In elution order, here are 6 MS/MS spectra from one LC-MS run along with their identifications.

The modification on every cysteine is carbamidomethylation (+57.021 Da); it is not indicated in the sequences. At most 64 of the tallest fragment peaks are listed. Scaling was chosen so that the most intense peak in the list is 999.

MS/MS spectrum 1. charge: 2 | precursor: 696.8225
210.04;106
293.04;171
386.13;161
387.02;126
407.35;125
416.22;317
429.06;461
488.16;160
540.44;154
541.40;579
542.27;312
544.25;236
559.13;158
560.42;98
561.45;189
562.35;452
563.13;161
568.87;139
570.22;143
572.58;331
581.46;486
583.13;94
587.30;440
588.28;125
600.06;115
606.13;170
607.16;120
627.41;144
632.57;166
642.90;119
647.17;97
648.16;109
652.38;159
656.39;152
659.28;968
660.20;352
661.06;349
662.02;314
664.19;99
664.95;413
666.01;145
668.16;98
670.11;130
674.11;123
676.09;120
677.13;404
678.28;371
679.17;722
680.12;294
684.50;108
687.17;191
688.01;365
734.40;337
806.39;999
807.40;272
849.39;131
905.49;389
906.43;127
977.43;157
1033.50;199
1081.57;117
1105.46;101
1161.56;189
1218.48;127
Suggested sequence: [+42.0106]-MDAQCSAKVNAR - 0.90
Peak annotations: 488.16 b4, 587.30 y5, 588.28 y5+i, 648.16 b5, 688.01 parent-H2O^2, 806.39 b7, 807.40 b7+i, 905.49 y8, 906.43 y8+i, 1033.50 y9 or b9, 1218.48 b11

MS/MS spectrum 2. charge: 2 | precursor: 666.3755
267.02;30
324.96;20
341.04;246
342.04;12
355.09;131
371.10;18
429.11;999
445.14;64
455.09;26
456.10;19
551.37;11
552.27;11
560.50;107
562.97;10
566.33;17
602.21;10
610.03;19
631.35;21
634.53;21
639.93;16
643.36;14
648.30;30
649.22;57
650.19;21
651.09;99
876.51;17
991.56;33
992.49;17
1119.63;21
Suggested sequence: IVKDSLSDDIVK - 0.90
Peak annotations: 560.50 y10^2, 991.56 y9, 992.49 y9+i, 1119.63 y10

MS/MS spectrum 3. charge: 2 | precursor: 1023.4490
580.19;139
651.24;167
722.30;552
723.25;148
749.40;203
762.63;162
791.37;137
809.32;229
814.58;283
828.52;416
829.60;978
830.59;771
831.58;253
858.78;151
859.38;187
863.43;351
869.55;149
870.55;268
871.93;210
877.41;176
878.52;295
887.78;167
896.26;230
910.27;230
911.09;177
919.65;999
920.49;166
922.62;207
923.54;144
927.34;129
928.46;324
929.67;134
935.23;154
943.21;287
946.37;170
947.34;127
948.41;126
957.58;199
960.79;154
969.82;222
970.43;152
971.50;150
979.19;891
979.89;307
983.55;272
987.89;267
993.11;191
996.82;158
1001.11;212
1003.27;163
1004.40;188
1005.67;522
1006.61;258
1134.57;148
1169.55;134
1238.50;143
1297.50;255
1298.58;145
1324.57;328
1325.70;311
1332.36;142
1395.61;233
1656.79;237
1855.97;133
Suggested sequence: GGSYSQAASSDSAQGSDVSLTA - 0.90
Peak annotations: 580.19 b6, 651.24 b7, 722.30 b8, 723.25 b8+i, 749.40 y8, 791.37 b9-H2O, 809.32 b9, 859.38 y9-H2O, 877.41 y9, 896.26 b10, 948.41 y10, 1169.55 b13, 1297.50 b14, 1298.58 b14+i, 1324.57 y14, 1325.70 y14+i, 1395.61 y15

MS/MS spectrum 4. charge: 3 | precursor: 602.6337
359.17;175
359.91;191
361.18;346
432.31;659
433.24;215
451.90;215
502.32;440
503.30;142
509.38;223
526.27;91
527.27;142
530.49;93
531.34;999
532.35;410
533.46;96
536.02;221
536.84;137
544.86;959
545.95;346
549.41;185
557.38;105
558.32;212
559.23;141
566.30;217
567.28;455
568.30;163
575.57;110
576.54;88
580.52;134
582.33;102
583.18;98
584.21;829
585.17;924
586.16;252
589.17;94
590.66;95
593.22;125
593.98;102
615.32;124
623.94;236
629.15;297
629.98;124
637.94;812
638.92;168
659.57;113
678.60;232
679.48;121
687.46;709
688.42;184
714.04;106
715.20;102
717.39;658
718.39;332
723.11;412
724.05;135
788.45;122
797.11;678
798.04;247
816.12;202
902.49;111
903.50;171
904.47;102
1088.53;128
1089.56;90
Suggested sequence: YLCIPAADSPSQNLTR - 0.90
Peak annotations: 359.91 y6^2 or b6^2, 451.90 y8^2, 509.38 y9^2, 544.86 y10^2 or b10^2, 580.52 y11^2, 902.49 y8, 1088.53 y10 or b10

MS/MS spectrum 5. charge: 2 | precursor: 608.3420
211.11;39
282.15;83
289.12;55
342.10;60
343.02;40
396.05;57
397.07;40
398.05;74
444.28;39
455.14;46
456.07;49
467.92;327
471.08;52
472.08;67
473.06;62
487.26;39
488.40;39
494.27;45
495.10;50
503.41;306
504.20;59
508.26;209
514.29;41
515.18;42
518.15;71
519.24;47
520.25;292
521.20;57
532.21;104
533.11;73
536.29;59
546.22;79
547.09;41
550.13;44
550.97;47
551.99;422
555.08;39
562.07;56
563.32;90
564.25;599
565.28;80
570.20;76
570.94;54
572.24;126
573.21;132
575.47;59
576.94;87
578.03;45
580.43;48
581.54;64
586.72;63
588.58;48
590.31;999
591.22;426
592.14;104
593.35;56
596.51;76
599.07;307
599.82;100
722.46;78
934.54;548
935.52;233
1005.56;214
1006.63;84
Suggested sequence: LPAPDFSLSLR - 0.98
Peak annotations: 211.11 b2, 282.15 b3, 467.92 y8^2, 494.27 b5, 503.41 y9^2, 551.99 y10^2, 575.47 y5, 599.07 parent-H2O^2, 722.46 y6, 934.54 y8, 935.52 y8+i, 1005.56 y9, 1006.63 y9+i

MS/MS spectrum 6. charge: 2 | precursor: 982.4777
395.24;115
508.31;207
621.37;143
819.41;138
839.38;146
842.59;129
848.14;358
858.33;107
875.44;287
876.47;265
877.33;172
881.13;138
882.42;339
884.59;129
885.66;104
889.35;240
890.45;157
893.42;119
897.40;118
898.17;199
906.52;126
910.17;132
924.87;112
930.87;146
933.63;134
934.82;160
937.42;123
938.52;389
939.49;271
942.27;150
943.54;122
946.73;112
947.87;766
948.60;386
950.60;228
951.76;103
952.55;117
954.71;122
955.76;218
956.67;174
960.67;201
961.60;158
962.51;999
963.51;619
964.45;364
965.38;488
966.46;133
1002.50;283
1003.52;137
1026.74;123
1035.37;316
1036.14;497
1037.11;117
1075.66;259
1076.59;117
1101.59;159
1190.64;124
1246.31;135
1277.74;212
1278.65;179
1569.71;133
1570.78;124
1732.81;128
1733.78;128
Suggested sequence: AVVCQESDLPDELLYGR - 0.99
Peak annotations: 395.24 y3, 508.31 y4, 621.37 y5, 848.14 y14^2, 889.35 b8, 890.45 b8+i, 897.40 y15^2, 962.51 y8, 963.51 y8+i, 1002.50 b9, 1003.52 b9+i, 1075.66 y9, 1076.59 y9+i, 1190.64 y10, 1277.74 y11, 1278.65 y11+i, 1569.71 b14, 1570.78 b14+i, 1732.81 b15, 1733.78 b15+i

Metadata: The sample was sourced from Chlorocebus aethiops. Silver-stained gel bands excised, destained, reduced/alkylated, in-gel trypsin digestion with ProteaseMax; nanoLC C18 reversed-phase 40 min gradient on Orbitrap Eclipse, Orbitrap MS1 and ion-trap CID data-dependent MS/MS. Sample conditions: material: affinity-purified beta2 adrenergic receptor fractions, gel band; treatment: Galpha C-terminal peptide affinity purification. Peptides were generated by digestion with trypsin. Fragmentation by CID. Fragment masses are of low resolution, good to about 0.5 m/z.